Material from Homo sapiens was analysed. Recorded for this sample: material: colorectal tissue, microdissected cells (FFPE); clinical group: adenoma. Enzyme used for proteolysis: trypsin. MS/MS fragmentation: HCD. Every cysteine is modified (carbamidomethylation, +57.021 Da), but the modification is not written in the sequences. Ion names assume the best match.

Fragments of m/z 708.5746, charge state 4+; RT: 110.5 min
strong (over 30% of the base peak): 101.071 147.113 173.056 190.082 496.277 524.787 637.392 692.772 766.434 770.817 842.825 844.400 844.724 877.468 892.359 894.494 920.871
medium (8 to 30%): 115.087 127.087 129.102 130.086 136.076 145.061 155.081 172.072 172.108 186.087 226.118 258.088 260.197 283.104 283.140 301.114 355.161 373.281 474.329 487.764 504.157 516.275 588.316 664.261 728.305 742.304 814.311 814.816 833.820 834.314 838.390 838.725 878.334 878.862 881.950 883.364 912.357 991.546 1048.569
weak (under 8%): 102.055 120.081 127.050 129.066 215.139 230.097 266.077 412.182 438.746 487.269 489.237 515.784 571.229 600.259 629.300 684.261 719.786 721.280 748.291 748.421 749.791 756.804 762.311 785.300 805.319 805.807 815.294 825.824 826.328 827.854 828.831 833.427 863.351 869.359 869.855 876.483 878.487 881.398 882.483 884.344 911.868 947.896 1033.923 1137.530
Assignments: 101.071 (Q immonium), 102.055 (E immonium), 127.087 (int GP-CO), 129.102 (y1-H2O), 130.086 (y1-NH3), 136.076 (Y immonium), 145.061 (a2), 147.113 (y1), 155.081 (int GP), 173.056 (b2), 186.087 (int GQ), 215.139 (int TL), 226.118 (int QP), 230.097 (int PC-CO), 258.088 (int PC), 260.197 (y2), 283.104 (b3-H2O), 283.140 (int GQP), 301.114 (b3), 355.161 (int PQE), 373.281 (y3), 412.182 (int GPQE), 438.746 (y7-H2O²⁺), 474.329 (y4), 487.269 (y8-H2O²⁺), 487.764 (y8-NH3²⁺), 496.277 (y8²⁺), 504.157 (int PCMD), 515.784 (y9-H2O²⁺), 516.275 (y9-NH3²⁺), 524.787 (y9²⁺), 637.392 (y5), 721.280 (b12²⁺), 748.421 (y6-H2O), 749.791 (b13²⁺), 766.434 (y6), 805.807 (b14-NH3²⁺), 814.311 (b14²⁺), 814.816 (b14²⁺ iso1), 833.820 (b15-H2O²⁺), 834.314 (b15-NH3²⁺), 842.825 (b15²⁺), 844.400 (y22³⁺), 876.483 (y7-H2O), 877.468 (y7-NH3), 892.359 (b16²⁺), 894.494 (y7), 911.868 (b17-H2O²⁺), 912.357 (b17-NH3²⁺), 920.871 (b17²⁺), 991.546 (y8), 1048.569 (y9)
Candidate: DGQPCMDHDRQTGEGVGPQEYTLLK
ID confidence: almost certain, 99%
Alternatives: none in contention
Mods: only the fixed ones | Elemental formula: C117H183N35O43S2 | Mass error: +1.5 ppm | Matched intensity: 67% | Source protein: Leucine--tRNA ligase, cytoplasmic (LARS1, Q9P2J5) | Residues the ladder does not order: D1-G2, P4-T12